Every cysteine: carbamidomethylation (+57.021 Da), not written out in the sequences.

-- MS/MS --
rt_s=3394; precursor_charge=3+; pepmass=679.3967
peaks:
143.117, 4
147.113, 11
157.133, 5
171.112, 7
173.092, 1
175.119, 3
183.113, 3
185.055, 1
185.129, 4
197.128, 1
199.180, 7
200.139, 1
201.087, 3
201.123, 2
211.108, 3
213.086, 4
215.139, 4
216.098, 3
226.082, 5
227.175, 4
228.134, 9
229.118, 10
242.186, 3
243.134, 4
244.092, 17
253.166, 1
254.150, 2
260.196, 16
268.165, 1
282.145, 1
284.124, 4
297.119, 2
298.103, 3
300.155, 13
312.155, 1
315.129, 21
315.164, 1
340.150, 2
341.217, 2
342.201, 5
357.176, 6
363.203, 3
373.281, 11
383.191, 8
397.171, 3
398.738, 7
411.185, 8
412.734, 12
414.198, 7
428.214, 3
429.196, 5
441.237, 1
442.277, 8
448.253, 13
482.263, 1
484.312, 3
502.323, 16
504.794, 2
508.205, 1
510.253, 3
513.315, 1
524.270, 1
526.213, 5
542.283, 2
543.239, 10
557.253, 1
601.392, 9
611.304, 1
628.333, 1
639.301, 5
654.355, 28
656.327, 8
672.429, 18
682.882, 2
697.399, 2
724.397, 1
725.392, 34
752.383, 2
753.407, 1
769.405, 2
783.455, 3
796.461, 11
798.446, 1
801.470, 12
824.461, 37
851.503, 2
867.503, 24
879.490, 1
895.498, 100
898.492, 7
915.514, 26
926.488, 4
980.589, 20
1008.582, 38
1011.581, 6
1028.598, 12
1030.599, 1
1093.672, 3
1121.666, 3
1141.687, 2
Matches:
1. ATLRPDAVAILNEAVEILK: 99%
Modified residues: none; Error: +0.3 ppm; Share of listed intensity explained: 87%; Bond coverage: 15 of 18; Precursor neutral mass: 2035.168 Da; Order not shown by the fragments: A1-T2, L3-R4, P5-D6
Fragment matches: 147.113 y1 | 260.196 y2 | 373.281 y3 | 502.323 y4 | 601.392 y5 | 672.429 y6 | 801.470 y7 | 915.514 y8 | 1028.598 y9 | 1141.687 y10 | 173.092 b2 | 442.277 b4 | 654.355 b6 | 725.392 b7 | 363.203 b7²⁺ | 824.461 b8 | 412.734 b8²⁺ | 895.498 b9 | 448.253 b9²⁺ | 1008.582 b10 | 504.794 b10²⁺ | 1121.666 b11 | 682.882 b13²⁺ | 242.186 y2-H2O | 484.312 y4-H2O | 783.455 y7-H2O | 898.492 y8-NH3 | 268.165 b3-H2O | 697.399 a7 | 796.461 a8 | 867.503 a9 | 980.589 a10 | 1093.672 a11 | 143.117 AV-CO internal | 157.133 AI-CO internal | 171.112 AV internal | 185.129 AI internal | 197.128 TL-H2O internal | 199.180 IL-CO internal | 200.139 LN-CO internal | 201.087 EA internal | 201.123 VE-CO internal | 211.108 VE-H2O internal | 213.086 PD internal | 215.139 TL internal | 216.098 NE-CO internal | 226.082 NE-H2O internal | 227.175 IL internal | 228.134 LN internal | 229.118 VE internal | 243.134 EI internal | 244.092 NE internal | 282.145 EAV-H2O internal | 284.124 PDA internal | 297.119 NEA-H2O internal | 300.155 EAV internal | 315.129 NEA internal | 341.217 ILN internal | 342.201 VEI internal | 357.176 LNE internal | 383.191 PDAV internal | 414.198 NEAV internal | 428.214 LNEA internal | 429.196 EAVE internal

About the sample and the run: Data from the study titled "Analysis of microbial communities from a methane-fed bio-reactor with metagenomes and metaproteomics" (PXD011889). Experimental condition: organism: bioreactor microbial community (Methylocystis, Pseudoxanthomonas, Meiothermus); treatment: methane with selenate as electron acceptor. enzyme=trypsin. Mass spectrometer Q Exactive Plus, fragmentation HCD.